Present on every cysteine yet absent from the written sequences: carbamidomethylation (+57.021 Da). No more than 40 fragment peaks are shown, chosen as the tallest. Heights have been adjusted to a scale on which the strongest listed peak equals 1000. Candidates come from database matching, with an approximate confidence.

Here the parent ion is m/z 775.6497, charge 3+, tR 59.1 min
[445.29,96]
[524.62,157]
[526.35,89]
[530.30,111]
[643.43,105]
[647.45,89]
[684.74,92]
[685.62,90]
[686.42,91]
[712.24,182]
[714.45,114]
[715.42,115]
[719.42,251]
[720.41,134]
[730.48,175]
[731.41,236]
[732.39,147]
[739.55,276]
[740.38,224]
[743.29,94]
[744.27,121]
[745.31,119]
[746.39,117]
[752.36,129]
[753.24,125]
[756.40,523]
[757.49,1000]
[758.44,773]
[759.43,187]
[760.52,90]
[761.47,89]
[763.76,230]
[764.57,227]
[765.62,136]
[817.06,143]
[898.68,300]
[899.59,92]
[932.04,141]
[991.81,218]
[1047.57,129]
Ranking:
  [Formyl]-EDAGEYECHASNSQGQASASAK (35%)
Measured neutral mass: 2323.927 Da
Fragment annotation: y5-H2O = 445.29 | y11^2 = 524.62 | b5 = 530.30 | y8 = 719.42 | y8 M+1 = 720.41 | y15^2 = 752.36 | y16^2 = 817.06 | y17^2 = 898.68 | b17^2 = 932.04 | y19^2 = 991.81

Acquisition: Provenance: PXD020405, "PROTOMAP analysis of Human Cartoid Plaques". The biological material was derived from Homo sapiens. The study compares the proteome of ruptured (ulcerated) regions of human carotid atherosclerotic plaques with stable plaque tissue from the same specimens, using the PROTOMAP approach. enzyme=trypsin. Ion dissociation was performed by CID. Low-resolution MS/MS; allow 0.5 m/z on fragment masses.